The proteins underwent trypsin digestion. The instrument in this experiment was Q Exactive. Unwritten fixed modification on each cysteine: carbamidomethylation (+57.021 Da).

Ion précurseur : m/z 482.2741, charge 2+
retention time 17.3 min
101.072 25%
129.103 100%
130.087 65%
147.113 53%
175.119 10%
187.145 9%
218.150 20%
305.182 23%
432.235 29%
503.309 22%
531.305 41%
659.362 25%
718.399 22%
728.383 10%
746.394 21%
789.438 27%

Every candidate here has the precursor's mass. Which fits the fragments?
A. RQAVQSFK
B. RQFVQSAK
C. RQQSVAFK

B

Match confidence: 0.99
Annotated peaks:
m/z 101.072: immonium Q
m/z 129.103: y1-H2O
m/z 130.087: y1-NH3
m/z 147.113: y1
m/z 218.150: y2
m/z 305.182: y3
m/z 432.235: b3
m/z 503.309: a4
m/z 531.305: b4
m/z 659.362: b5
m/z 718.399: a6
m/z 728.383: b6-H2O
m/z 746.394: b6